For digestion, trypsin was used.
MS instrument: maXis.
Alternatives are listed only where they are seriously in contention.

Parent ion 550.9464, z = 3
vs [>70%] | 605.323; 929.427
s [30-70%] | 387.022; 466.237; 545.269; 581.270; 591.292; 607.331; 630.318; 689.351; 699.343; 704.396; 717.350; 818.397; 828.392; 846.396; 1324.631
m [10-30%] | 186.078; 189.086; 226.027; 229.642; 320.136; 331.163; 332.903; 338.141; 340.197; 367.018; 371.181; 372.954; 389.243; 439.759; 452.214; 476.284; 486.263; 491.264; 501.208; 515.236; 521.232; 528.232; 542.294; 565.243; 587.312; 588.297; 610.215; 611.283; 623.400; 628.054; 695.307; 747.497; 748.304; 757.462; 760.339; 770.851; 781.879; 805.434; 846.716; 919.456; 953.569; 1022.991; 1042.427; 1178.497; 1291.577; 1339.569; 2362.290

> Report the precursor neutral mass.
The expression (m/z − 1.00728) × 3 evaluates to 1649.817 Da.

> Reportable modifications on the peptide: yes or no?
None to report.

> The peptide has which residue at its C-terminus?
Arginine, R.

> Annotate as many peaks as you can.
389.243 y3 +TLR; 476.284 y4 +S; 605.323 y5 +E; 704.396 y6 +V; 805.434 y7 +T; 486.263 b4; 630.318 b6 +SG; 717.350 b7 +S; 846.396 b8 +E; 229.642 y4-H2O²⁺; 587.312 y5-H2O; 588.297 y5-NH3; 340.197 b3-NH3; 699.343 b7-H2O; 828.392 b8-H2O; 929.427 b9-H2O; 515.236 b10-NH3²⁺; 689.351 a7; 818.397 a8; 545.269 prec-NH3³⁺

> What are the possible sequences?
TRVESGSETVESTLR
Confidence: 99%

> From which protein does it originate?
Sensory rhodopsin I transducer (htr1, P0DMI3), residues 404 to 418.